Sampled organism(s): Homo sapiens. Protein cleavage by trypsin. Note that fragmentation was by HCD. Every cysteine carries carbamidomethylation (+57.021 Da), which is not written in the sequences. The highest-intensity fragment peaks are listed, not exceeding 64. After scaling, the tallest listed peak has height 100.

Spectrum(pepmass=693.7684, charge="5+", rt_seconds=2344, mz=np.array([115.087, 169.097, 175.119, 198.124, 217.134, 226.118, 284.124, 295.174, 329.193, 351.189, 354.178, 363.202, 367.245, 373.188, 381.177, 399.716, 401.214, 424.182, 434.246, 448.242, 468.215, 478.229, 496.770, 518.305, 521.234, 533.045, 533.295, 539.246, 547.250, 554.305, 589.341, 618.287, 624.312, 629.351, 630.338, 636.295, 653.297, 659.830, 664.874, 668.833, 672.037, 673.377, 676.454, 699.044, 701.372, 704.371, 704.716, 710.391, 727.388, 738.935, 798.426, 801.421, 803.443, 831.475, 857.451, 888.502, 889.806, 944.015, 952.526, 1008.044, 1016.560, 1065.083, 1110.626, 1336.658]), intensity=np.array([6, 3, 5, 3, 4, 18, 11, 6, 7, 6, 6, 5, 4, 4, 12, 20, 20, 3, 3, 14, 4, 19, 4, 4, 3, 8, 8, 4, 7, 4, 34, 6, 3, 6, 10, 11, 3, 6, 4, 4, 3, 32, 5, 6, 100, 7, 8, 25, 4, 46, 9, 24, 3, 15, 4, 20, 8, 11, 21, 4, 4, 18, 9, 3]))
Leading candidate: TARPFGAPPPADSAPQQNGQPLRPLVPDASKQR (99%)
Modifications: none; Monoisotopic mass: 3463.8073 Da; Mass error: -0.5 ppm; Share of listed intensity explained: 86%; Protein match: PDZ and LIM domain protein 7 (PDLIM7, Q9NR12); Residues: 115-147
Marked peaks:
175.119,y1
518.305,y4
589.341,y5
295.174,y5^2
704.371,y6
801.421,y7
401.214,y7^2
1110.626,y10
738.935,y13^2
831.475,y15^2
888.502,y16^2
952.526,y17^2
1016.560,y18^2
1065.083,y19^2
710.391,y19^3
857.451,y24^3
889.806,y25^3
329.193,b3
630.338,b6
701.372,b7
351.189,b7^2
798.426,b8
399.716,b8^2
448.242,b9^2
496.770,b10^2
1336.658,b14
668.833,b14^2
944.015,y17-NH3^2
1008.044,y18-NH3^2
624.312,b13-H2O^2
659.830,b14-H2O^2
673.377,a7
169.097,int AP
198.124,int PQ-CO
226.118,int PQ
284.124,int PAD
354.178,int PQQ
363.202,int APPP
367.245,int PLR
373.188,int PFGA
381.177,int PPAD
478.229,int PPPAD
539.246,int PPADSA
653.297,int PQQNGQ
676.454,int PLRPLV